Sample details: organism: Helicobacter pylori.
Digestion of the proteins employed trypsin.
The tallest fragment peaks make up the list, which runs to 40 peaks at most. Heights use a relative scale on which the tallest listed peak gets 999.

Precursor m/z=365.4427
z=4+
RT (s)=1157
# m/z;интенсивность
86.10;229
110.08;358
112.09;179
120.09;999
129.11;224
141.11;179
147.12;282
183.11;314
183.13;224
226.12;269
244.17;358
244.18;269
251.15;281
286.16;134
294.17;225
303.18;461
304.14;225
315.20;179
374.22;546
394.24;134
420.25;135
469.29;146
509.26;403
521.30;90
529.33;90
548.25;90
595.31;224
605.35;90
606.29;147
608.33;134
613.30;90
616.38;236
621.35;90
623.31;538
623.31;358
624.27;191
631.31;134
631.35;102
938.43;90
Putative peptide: RHTNNIDSFAQR
Probability correct: 90%
Alternative assignments: RHTNNINSFAQR via the M+1 peak (5%)
Different peptides fit this precursor.
Calculated monoisotopic mass: 1457.7124 Da; Precursor mass error: +20.1 ppm; Matched intensity: 33%; Cleavages seen: 7 of 11; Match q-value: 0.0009; Organism: Helicobacter pylori; Observed mass: 1457.742 Da; Stretches of unproven order: R1-H2, T3-N4, I6-D7, Q11-R12
Annotated peaks for the first candidate:
| m/z | ion |
|---|---|
| 303.18 | y2 |
| 374.22 | y3 |
| 608.33 | y5 |
| 294.17 | b2 |
| 509.26 | b4 |
| 623.31 | b5 |
| 938.43 | b8 |
| 606.29 | b5-NH3 |
| 595.31 | a5 |
| 110.08 | imm. H |